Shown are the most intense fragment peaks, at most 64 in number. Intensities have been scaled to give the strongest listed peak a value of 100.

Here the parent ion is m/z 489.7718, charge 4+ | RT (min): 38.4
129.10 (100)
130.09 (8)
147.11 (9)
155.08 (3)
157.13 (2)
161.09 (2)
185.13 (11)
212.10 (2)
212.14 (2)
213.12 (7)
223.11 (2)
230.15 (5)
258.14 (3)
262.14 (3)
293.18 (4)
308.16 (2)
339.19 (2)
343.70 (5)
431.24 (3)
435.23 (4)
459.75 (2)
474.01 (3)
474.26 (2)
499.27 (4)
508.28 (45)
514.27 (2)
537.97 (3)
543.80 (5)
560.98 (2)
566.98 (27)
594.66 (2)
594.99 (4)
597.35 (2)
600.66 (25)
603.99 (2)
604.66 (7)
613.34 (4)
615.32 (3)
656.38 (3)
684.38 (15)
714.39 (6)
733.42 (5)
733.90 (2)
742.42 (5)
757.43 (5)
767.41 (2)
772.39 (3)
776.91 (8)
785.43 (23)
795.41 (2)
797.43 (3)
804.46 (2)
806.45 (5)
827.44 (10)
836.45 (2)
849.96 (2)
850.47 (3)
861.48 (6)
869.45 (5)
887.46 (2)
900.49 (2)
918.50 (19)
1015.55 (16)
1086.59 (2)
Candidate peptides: no peptide assigned
Precursor neutral mass: 1955.058 Da

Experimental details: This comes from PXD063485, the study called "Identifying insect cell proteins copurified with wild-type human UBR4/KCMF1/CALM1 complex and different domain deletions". The sample comes from Trichoplusia ni. Experimental condition: strain: High Five cells; material: purified recombinant human UBR4/KCMF1/CALM1 complex with copurified insect proteins; extract: HisTrap affinity and size-exclusion purification. Cleavage enzyme: trypsin. Data were collected with HCD fragmentation on Orbitrap Exploris 480.